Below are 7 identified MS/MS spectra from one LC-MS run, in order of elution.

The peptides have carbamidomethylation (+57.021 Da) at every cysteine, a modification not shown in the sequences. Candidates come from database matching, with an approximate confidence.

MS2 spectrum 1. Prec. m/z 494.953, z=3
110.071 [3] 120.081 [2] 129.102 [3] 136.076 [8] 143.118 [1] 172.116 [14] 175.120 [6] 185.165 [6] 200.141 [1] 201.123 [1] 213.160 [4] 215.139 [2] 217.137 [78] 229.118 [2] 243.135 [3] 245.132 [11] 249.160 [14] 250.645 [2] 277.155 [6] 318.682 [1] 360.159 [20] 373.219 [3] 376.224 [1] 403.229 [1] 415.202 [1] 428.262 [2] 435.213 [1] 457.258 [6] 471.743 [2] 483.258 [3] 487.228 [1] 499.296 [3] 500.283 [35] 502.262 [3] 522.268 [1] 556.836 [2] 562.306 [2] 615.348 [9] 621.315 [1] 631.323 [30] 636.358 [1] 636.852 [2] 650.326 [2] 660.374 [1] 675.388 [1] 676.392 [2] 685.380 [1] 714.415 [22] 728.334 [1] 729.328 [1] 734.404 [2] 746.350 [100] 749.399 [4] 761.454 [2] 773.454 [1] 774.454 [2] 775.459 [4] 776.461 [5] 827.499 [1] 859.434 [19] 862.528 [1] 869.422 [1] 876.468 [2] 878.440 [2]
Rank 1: LPCHLIIHAVGPR
ID confidence: 90%
Matched intensity: 7%; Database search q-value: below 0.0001; Observed mass: 1481.837 Da
Assignments:
- 175.120: y1
- 457.258: y12+++
- 110.071: Imm-H
- 499.296: y5
- 636.852: y11++
- 428.262: y4
- 556.836: y10++
- 734.404: b6
- 636.358: y6
- 318.682: y6++
- 862.528: y8
- 685.380: y12++
- 621.315: b5
Probably mixed in: MIDMPVER, charge 2, m/z 495.74; its peaks: b2 245.132, b3 360.159, y3 403.229, y4 500.283, y5 631.323, y6 746.350, y7 859.434

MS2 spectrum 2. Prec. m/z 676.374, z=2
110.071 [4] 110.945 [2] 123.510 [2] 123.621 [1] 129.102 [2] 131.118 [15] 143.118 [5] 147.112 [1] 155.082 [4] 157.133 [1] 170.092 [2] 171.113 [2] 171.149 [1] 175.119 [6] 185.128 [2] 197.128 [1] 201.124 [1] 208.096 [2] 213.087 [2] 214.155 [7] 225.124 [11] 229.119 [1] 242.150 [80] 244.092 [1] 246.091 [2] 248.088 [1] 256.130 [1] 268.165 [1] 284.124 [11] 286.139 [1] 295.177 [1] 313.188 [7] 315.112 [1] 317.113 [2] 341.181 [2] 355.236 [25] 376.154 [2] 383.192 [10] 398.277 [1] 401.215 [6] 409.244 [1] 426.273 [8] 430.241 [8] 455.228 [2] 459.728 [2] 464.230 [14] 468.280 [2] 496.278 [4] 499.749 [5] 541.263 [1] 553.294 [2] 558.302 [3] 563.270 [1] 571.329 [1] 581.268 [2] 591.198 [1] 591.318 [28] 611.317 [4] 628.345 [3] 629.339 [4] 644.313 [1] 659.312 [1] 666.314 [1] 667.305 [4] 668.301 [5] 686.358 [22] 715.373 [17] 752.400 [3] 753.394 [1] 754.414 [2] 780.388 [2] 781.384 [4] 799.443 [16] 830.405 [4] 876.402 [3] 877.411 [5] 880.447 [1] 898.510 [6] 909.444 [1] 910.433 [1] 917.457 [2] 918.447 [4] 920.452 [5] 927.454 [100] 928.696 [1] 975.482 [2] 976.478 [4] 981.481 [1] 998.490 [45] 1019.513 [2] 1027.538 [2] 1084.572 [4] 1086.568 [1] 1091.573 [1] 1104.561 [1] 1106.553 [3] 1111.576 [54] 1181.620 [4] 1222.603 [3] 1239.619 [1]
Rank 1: GIPGEVLGAQPGTR
ID confidence: 99%
Matched intensity: 18%; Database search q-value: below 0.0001; Observed mass: 1350.733 Da
Assignments:
- 591.318: y12++
- 686.358: y7
- 799.443: y8
- 430.241: y4
- 898.510: y9
- 175.119: y1
- 143.118: a2
- 611.317: y6-H2O
- 629.339: y6
- 1084.572: y11
- 1181.620: y12
- 558.302: y5
- 1027.538: y10
- 553.294: b6
- 171.113: b2
- 268.165: b3
- 541.263: y5-NH3
Probably mixed in: IQIAPDSGGLPER, charge 2, m/z 676.86; its peaks: b2 242.150, b3 355.236, y3 401.215, b4 426.273, y6 628.345, y7 715.373, y8 830.405, y9 927.454, y10 998.490, y11 1111.576

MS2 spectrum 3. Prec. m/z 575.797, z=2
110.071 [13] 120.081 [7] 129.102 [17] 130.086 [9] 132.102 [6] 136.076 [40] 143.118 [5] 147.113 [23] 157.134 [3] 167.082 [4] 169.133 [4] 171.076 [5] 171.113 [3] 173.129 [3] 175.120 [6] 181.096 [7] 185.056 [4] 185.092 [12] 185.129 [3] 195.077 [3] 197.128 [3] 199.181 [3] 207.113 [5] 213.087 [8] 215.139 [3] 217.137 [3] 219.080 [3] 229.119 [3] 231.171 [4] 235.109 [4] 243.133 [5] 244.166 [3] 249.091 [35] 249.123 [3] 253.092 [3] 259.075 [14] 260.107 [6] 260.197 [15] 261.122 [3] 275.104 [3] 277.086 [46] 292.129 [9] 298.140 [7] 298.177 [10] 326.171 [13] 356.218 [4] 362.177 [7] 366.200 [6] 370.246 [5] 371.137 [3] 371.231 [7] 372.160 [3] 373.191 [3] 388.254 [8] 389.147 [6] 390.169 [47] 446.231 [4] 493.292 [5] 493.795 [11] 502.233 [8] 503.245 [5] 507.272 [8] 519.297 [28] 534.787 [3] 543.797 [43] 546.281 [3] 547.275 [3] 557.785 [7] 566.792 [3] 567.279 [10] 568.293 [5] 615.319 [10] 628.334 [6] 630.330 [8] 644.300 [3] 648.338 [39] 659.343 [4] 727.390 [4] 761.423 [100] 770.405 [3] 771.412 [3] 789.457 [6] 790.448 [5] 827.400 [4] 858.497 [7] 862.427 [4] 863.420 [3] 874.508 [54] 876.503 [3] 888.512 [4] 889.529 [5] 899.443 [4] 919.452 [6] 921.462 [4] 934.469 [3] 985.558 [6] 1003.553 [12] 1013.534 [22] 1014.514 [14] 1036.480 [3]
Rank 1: M[Oxidation]EILEMQLK
ID confidence: 99%
Matched intensity: 61%; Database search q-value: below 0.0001; Observed mass: 1149.579 Da
Assignments:
- 761.423: y6
- 874.508: y7
- 390.169: b3
- 277.086: b2
- 543.797: precursor-CH4SO++
- 648.338: y5
- 249.091: a2
- 519.297: y4
- 147.113: y1
- 129.102: y1-H2O
- 260.197: y2
- 259.075: b2-H2O
- 326.171: b3-CH4SO
- 1003.553: y8
- 567.279: precursor-NH3++
- 130.086: y1-NH3
- 502.233: int LEMQ
- 630.330: y5-H2O
- 213.087: b2-CH4SO
- 388.254: y3
- 371.231: y3-NH3
- 362.177: a3
- 260.107: int MQ
- 389.147: int EMQ
- 243.133: int EI
- 370.246: y3-H2O
- 827.400: b7-CH4SO
- 356.218: int EIL
- 566.792: precursor-H2O++
- 373.191: int MQL
- 372.160: b3-H2O
- 371.137: int EMQ-H2O
- 215.139: int EI-CO

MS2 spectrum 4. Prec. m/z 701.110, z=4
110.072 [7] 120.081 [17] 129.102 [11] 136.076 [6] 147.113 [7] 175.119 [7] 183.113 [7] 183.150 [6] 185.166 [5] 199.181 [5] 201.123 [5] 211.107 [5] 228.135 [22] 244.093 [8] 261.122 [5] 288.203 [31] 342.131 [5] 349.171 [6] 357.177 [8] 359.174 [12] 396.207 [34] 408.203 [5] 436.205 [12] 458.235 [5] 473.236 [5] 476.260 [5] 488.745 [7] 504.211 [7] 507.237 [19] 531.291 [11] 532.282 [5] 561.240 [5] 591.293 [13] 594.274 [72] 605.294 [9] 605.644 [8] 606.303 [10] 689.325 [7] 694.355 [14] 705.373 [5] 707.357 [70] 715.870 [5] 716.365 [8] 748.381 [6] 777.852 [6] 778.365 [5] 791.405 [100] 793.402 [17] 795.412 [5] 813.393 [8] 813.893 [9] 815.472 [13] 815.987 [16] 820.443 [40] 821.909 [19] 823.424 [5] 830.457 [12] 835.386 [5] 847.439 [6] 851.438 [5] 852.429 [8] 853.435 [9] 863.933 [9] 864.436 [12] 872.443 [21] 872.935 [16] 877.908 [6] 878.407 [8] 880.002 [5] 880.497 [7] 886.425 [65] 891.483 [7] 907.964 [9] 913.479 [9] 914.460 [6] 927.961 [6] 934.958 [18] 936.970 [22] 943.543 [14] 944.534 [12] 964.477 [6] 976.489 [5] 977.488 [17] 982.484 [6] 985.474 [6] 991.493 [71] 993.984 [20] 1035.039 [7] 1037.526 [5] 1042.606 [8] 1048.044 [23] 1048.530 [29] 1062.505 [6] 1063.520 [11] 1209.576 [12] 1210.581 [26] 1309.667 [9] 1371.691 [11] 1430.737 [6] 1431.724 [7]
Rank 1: LPGHAGSINEVAFHPDEPIILSASSDK
ID confidence: 99%
Matched intensity: 48%; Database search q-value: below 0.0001; Observed mass: 2800.411 Da
Assignments:
- 594.274: y6
- 991.493: b19++
- 707.357: y7
- 886.425: b17++
- 820.443: y8
- 1048.044: b20++
- 228.135: int IN
- 507.237: y5
- 821.909: b16++
- 934.958: b18++
- 120.081: Imm-F
- 591.293: b17+++
- 436.205: y4
- 864.436: y25+++
- 1371.691: y13
- 129.102: y1-H2O
- 813.893: b16-NH3++ M+1
- 913.479: y17++
- 863.933: y16++
- 813.393: b16-NH3++
- 357.177: int INE
- 716.365: b14++ M+1
- 244.093: int NE
- 878.407: b17-NH3++ M+1
- 110.072: Imm-H
- 183.113: int SI-H2O
- 147.113: y1
- 488.745: b10++
- 982.484: b19-H2O++
- 847.439: b9
- 877.908: b17-NH3++
- 349.171: y3
- 1430.737: b14
- 183.150: a2
- 976.489: b10
- 342.131: int PDE
- 201.123: int SI
- 476.260: b5
- 715.870: b14++

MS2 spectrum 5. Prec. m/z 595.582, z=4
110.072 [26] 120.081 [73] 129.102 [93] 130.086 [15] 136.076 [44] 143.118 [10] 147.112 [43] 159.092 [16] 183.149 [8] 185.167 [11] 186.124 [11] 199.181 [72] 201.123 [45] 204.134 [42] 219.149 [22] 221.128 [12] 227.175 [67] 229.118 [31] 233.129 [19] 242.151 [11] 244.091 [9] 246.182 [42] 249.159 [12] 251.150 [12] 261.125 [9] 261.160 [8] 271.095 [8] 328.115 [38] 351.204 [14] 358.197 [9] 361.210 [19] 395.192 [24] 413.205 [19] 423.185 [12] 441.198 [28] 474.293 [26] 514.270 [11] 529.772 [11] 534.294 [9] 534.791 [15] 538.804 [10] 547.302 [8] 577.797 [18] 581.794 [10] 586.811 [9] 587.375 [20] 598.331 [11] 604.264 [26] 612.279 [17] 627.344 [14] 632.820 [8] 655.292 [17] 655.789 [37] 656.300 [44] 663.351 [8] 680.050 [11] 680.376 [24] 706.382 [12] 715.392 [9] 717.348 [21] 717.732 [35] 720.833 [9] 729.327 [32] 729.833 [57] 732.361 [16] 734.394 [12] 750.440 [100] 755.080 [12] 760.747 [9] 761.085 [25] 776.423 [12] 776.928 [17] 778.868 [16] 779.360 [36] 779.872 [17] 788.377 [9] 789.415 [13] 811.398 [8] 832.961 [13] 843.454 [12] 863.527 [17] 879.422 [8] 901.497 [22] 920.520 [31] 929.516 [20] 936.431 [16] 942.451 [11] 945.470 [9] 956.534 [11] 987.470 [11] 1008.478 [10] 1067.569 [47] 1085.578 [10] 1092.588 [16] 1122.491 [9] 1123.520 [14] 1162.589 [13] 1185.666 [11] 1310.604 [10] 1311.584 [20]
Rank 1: VELHVHLDGAIKPETILYFGK
ID confidence: 99%
Matched intensity: 34%; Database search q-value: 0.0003; Observed mass: 2378.299 Da
Assignments:
- 129.102: y1-H2O
- 120.081: Imm-F
- 1067.569: y9
- 201.123: a2
- 136.076: Imm-Y
- 147.112: y1
- 204.134: y2
- 717.732: y19+++
- 229.118: b2
- 110.072: Imm-H
- 761.085: y20+++ M+1
- 901.497: y16++
- 776.928: y14++ M+1
- 130.086: y1-NH3
- 627.344: y5
- 351.204: y3
- 832.961: y15++
- 776.423: y14++
- 242.151: int GAI
- 598.331: y10++
- 186.124: y2-H2O
- 514.270: y4
- 680.050: y18+++
- 760.747: y20+++
- 534.294: y9++
- 358.197: b6++
- 244.091: int DGA
- 715.392: b6
- 547.302: b15+++

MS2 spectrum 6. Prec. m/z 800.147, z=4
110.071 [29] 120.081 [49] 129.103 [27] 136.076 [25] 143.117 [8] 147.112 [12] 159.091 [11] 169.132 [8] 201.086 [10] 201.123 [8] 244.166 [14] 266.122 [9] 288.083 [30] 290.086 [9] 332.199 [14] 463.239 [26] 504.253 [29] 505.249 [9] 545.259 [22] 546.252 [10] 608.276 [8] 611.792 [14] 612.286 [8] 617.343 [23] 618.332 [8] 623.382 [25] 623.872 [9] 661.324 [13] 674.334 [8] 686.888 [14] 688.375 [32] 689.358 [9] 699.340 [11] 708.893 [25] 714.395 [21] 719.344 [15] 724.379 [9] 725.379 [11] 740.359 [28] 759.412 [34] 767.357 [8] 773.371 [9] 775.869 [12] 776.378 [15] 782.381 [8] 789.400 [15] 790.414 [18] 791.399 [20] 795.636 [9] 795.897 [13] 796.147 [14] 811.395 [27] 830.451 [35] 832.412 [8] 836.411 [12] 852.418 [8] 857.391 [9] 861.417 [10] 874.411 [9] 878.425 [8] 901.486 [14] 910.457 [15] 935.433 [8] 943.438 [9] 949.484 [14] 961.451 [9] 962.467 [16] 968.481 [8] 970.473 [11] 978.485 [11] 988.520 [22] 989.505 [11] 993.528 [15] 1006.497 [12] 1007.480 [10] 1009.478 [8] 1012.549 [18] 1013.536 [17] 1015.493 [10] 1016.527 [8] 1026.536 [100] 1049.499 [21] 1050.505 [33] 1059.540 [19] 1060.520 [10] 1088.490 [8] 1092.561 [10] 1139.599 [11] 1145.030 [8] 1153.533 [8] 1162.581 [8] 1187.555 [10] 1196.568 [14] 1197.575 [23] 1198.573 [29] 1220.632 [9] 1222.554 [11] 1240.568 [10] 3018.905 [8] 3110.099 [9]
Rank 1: HQNWVSGLSQHTGLAMATESILHFAGYNK
ID confidence: 90%
Matched intensity: 20%; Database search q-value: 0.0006; Observed mass: 3196.559 Da
Assignments:
- 120.081: Imm-F
- 110.071: Imm-H
- 129.103: y1-H2O
- 136.076: Imm-Y
- 791.399: y14++
- 962.467: y18++
- 949.484: y8
- 796.147: precursor-NH3++++ M+1
- 795.897: precursor-NH3++++
- 836.411: y7
- 147.112: y1
- 159.091: Imm-W
- 699.340: y6
- 266.122: b2
- 874.411: b16++
- 773.371: b14++
- 795.636: precursor-H2O++++
- 505.249: b9++
- 1009.478: b9
- 782.381: y14-H2O++

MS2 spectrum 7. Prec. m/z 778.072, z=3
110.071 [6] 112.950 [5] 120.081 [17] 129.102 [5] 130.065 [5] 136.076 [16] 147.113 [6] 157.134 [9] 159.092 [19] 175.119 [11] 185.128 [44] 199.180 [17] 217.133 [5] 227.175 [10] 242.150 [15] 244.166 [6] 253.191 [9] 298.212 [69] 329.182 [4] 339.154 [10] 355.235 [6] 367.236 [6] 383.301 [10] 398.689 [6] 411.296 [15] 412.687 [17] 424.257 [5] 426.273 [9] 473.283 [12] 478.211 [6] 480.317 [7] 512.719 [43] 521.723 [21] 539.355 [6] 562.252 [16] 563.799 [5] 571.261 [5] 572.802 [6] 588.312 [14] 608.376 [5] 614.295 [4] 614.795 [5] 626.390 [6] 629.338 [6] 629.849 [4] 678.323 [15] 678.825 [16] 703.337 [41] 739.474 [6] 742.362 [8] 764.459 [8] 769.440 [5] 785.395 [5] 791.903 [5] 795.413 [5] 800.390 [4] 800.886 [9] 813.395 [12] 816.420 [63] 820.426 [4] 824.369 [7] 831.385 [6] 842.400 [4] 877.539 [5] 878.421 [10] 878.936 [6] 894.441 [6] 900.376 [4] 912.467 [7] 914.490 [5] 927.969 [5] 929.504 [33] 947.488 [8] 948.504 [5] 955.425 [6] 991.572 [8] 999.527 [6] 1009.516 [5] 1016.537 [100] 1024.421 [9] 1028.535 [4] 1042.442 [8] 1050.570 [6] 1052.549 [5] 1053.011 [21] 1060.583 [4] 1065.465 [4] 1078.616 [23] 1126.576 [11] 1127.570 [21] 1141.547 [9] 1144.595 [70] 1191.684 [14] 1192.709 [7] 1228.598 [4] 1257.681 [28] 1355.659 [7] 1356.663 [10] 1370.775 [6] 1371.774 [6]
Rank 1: HVTHSDFMSVLSNIDYILIK
ID confidence: 99%
Matched intensity: 24%; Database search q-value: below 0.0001; Observed mass: 2331.194 Da
Assignments:
- 512.719: b9-H2O++
- 929.504: y16++
- 1078.616: y9
- 521.723: b9++
- 412.687: b7++
- 120.081: Imm-F
- 562.252: b10-H2O++
- 136.076: Imm-Y
- 1191.684: y10
- 339.154: b6++
- 1024.421: b9-H2O
- 991.572: y8
- 764.459: y6
- 1042.442: b9
- 824.369: b7
- 478.211: b8++
- 147.113: y1
- 955.425: b8
- 110.071: Imm-H
- 571.261: b10++
- 129.102: y1-H2O
- 877.539: y7
- 842.400: b15++
- 1060.583: y9-H2O
Probably mixed in: IALLQSLLDDANLR, charge 2, m/z 777.95; its peaks: y1 175.119, b2 185.128, b3 298.212, b4 411.296, y4 473.283, b5 539.355, y5 588.312, b6 626.390, y6 703.337, b7 739.474, y7 816.420, y9 1016.537, y10 1144.595, y11 1257.681

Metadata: Origin (species): Mus musculus. For digestion, trypsin was used. The measurements used Orbitrap Exploris 480 as the mass spectrometer and HCD for fragmentation.